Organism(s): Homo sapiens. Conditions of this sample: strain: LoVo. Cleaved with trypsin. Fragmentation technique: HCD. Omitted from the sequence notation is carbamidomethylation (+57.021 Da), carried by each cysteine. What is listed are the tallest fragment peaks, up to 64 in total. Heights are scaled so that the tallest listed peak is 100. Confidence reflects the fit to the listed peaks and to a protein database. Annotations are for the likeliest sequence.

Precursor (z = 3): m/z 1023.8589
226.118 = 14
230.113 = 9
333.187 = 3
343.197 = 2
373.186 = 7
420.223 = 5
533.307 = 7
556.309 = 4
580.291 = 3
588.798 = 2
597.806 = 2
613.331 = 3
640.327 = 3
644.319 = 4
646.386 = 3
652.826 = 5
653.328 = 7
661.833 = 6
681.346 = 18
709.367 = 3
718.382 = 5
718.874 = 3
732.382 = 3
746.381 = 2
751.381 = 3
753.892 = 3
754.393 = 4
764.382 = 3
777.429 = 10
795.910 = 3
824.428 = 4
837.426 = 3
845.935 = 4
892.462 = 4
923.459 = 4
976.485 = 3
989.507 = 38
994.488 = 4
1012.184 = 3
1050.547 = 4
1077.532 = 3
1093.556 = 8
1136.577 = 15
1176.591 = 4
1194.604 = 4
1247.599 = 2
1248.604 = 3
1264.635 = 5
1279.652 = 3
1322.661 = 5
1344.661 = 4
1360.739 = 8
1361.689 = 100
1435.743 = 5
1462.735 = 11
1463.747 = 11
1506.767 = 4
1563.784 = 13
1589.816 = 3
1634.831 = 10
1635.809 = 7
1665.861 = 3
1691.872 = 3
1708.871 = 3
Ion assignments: 226.118 [int(PQ)], 230.113 [int(TQ)], 333.187 [y3], 343.197 [int(TQI)], 373.186 [int(PQF)], 420.223 [y4], 533.307 [y5], 588.798 [b11-H2O++], 597.806 [b11++], 646.386 [y6], 652.826 [b12-H2O++], 653.328 [b12-NH3++], 661.833 [b12++], 681.346 [y12++], 709.367 [b13-H2O++], 718.382 [b13++], 751.381 [b7], 753.892 [b14++], 754.393 [b14++ 13C], 777.429 [y7], 795.910 [b15-NH3++], 845.935 [b16-H2O++], 892.462 [y8], 976.485 [b9-H2O], 989.507 [y9], 994.488 [b9], 1093.556 [b10], 1136.577 [y10], 1176.591 [b11-H2O], 1194.604 [b11], 1247.599 [y11-NH3], 1248.604 [y11-NH3 13C], 1264.635 [y11], 1322.661 [b12], 1344.661 [y12-NH3], 1361.689 [y12], 1435.743 [b13], 1462.735 [y13], 1463.747 [y13 13C], 1506.767 [b14], 1563.784 [y14], 1589.816 [b15-H2O], 1634.831 [y15], 1691.872 [b16-NH3], 1708.871 [b16]
Peptide call: [Carbamyl]-GTLKGHNGWVTQIATTPQFPDMILSASR, 0.99
Elemental formula: C135H213N39O41S | Bond coverage: 18 of 27 | Protein match: Small ribosomal subunit protein RACK1 (RACK1, P63244) | Residues: 9-36 | Organism: Homo sapiens | Precursor neutral mass: 3068.555 Da